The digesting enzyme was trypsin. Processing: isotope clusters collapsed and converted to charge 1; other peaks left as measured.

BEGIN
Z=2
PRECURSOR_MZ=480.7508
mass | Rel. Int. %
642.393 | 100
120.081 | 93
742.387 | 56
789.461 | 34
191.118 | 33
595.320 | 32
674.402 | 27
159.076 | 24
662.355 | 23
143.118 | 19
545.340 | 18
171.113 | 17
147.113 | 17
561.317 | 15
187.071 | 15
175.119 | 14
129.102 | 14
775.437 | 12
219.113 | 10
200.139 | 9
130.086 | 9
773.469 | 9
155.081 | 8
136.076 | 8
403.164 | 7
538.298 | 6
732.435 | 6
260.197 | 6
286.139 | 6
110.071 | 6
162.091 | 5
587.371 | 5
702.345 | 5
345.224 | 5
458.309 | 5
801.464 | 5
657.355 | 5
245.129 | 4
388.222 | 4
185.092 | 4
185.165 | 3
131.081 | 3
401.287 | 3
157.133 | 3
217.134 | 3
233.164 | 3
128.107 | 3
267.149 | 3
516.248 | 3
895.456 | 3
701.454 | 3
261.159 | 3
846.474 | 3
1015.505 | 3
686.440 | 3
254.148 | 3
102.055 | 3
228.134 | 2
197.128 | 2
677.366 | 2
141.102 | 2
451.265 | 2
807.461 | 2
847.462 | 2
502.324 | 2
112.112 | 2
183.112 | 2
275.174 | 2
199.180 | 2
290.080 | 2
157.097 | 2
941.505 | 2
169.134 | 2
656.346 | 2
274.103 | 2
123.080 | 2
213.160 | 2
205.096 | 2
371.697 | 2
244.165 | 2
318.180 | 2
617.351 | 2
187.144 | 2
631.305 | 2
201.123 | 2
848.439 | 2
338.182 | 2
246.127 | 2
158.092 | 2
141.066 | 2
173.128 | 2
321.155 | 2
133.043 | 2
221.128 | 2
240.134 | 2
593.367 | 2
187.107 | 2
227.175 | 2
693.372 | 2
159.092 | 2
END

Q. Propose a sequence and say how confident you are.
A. AFFGSLYR
Confidence: 99%

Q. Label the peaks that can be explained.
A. [(120.081, "imm F"), (136.076, "imm Y"), (158.092, "y1-NH3"), (175.119, "y1"), (191.118, "a2"), (219.113, "b2"), (321.155, "y2-NH3"), (338.182, "y2"), (371.697, "y6^2+"), (451.265, "y3"), (538.298, "y4"), (595.320, "y5"), (742.387, "y6")]

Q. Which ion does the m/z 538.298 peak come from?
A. m/z 538.298 represents y4, namely the last 4 residues (SLYR), charge 1+.

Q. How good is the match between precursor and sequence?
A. Against the calculated m/z of 480.7505, the error is +0.6 ppm.

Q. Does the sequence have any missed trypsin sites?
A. None were missed.

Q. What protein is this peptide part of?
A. Probable 18S rRNA (Guanine-N(7))-methyltransferase (LOC104227511, A0A1U7WLB0, Nicotiana sylvestris), residues 143 to 150; the same sequence is also encoded elsewhere (other genes: 4).